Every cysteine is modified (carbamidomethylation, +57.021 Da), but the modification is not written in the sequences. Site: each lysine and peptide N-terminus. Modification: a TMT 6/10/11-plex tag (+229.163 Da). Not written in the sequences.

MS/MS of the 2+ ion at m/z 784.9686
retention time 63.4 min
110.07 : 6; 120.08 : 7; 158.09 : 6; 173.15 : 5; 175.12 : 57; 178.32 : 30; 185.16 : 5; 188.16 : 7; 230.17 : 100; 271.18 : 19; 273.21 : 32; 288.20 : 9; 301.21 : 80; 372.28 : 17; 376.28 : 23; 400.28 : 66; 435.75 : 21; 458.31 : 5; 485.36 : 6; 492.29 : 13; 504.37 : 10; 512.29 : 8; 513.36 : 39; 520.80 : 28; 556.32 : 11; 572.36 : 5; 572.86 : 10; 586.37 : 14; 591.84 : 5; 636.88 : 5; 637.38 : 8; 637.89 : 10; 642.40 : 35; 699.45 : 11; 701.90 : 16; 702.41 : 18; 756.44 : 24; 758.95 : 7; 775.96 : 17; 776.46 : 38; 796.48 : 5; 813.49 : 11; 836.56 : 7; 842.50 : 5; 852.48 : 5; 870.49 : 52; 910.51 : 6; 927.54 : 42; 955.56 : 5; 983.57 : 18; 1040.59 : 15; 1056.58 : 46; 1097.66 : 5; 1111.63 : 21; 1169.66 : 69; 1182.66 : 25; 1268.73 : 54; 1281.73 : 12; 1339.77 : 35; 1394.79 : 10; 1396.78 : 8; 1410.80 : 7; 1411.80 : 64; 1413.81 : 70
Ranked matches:
1. AVLENNLGAAVLR (99%)
Calculated monoisotopic mass: 1567.9249 Da
Matched intensity: 67%
Cleavages seen: 12 of 12
Source protein: Methionine adenosyltransferase 2 subunit beta (MAT2B, Q9NZL9)
Residues: 169-181
Measured neutral mass: 1567.923 Da
Order taken from the database: none
Annotation: y1-NH3 (158.09); y1 (175.12); whole tag (230.17); y2-NH3 (271.18); a1 (273.21); y2 (288.20); b1 (301.21); a2 (372.28); b2 (400.28); a3 (485.36); b3 (513.36); y6 (586.37); b4 (642.40); y7 (699.45); b5 (756.44); p-H2O^2+ (775.96); p-NH3^2+ (776.46); y8-NH3 (796.48); y8 (813.49); a6 (842.50); b6-H2O (852.48); b6 (870.49); y9-NH3 (910.51); y9 (927.54); b7 (983.57); b8 (1040.59); y10 (1056.58); b9 (1111.63); y11 (1169.66); b10 (1182.66); y12 (1268.73); b11 (1281.73)

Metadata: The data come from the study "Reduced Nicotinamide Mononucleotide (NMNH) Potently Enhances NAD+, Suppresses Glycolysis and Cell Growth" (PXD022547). organism=Homo sapiens. The sample: material: cultured cells. Proteolysis: trypsin. Fragment spectra were generated by HCD and measured on Orbitrap Fusion Lumos.